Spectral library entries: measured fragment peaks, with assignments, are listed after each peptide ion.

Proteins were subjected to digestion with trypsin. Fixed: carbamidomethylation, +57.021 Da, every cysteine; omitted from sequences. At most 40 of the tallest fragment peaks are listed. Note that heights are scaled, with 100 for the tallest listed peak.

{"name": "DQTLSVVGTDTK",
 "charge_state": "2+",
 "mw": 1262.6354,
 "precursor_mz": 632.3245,
 "m_z": [88.039, 92.430, 98.023, 100.161, 129.065, 129.102, 133.061, 147.113, 184.072, 187.108, 187.144, 198.250, 209.055, 226.083, 227.066, 244.093, 248.161, 310.102, 327.130, 328.112, 334.552, 345.141, 363.188, 375.150, 383.229, 409.079, 440.213, 464.236, 495.222, 521.256, 527.243, 620.323, 719.392, 788.408, 806.426, 919.512, 1020.557, 1021.548],
 "rel": [22, 6, 4, 4, 10, 19, 80, 17, 5, 5, 10, 4, 5, 6, 39, 100, 39, 9, 52, 6, 4, 40, 9, 5, 8, 4, 9, 9, 4, 49, 4, 44, 27, 5, 94, 33, 46, 28],
 "ann": ["a1", "", "", "", "", "y1-18", "", "y1", "", "SV internal", "", "", "", "b2-18", "b2-17", "b2", "y2", "", "b3-18", "b3-17", "", "b3", "y3", "GTDT internal", "", "", "b4-18", "y4", "", "y5", "b5-18", "y6", "y7", "y8-18", "y8", "y9", "y10", ""]}
Certainty: 0.99

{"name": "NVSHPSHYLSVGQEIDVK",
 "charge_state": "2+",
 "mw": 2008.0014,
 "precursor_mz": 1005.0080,
 "m_z": [147.113, 179.093, 186.123, 197.104, 207.088, 214.118, 225.099, 246.181, 306.156, 315.128, 334.151, 361.207, 410.214, 420.199, 421.196, 438.209, 474.292, 598.296, 603.333, 759.356, 766.387, 788.415, 882.921, 887.482, 922.412, 974.515, 1035.504, 1087.606, 1104.523, 1203.591, 1221.595, 1250.655, 1251.658, 1326.628, 1327.650, 1387.713, 1535.718, 1571.804, 1572.807, 1763.835],
 "rel": [35, 19, 33, 24, 18, 27, 23, 100, 12, 17, 12, 35, 38, 54, 12, 71, 27, 12, 18, 14, 12, 46, 12, 16, 23, 33, 33, 17, 13, 17, 23, 17, 22, 24, 19, 13, 18, 73, 91, 21],
 "ann": ["y1", "", "a2", "SH-28 internal", "SH-18 internal", "b2", "SH internal", "y2", "", "GQE internal", "", "y3", "a4", "b4-18", "", "b4", "y4", "PSHYL internal", "y5", "b7", "", "y7", "", "y8", "b8", "y9", "b9", "y10", "b10-18", "b11-18", "b11", "y11", "y11 M+1", "", "", "y12", "b14", "y14", "y14 M+1", "b16"]}
Certainty: 0.99

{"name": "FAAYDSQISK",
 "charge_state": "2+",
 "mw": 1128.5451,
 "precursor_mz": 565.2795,
 "m_z": [84.044, 84.081, 86.097, 87.055, 88.040, 101.071, 103.055, 115.087, 120.081, 129.102, 130.086, 136.076, 147.113, 175.119, 191.118, 204.135, 207.113, 216.098, 219.113, 234.145, 235.108, 290.149, 347.228, 350.136, 429.318, 437.166, 444.209, 450.238, 451.302, 452.299, 458.262, 562.320, 605.324, 677.346, 678.333, 700.388, 784.493, 840.411, 911.451, 982.482],
 "rel": [10, 6, 22, 9, 2, 12, 2, 2, 100, 6, 3, 11, 5, 2, 48, 1, 8, 2, 39, 7, 2, 5, 3, 2, 5, 2, 2, 2, 21, 2, 1, 8, 5, 8, 2, 5, 2, 10, 16, 2],
 "ann": ["Imm-Q-17", "Imm-K-17", "Imm-L/I", "", "Imm-D", "Imm-Q", "", "", "Imm-F", "y1-18", "y1-17", "Imm-Y", "y1", "", "a2", "", "AY-28 internal", "SQ internal", "b2", "y2", "AY internal", "b3", "y3", "AYD internal", "", "AYDS internal", "DSQI internal", "", "", "", "y4-17", "y5", "", "y6", "", "", "", "y7", "y8", "y9"]}
Certainty: 0.99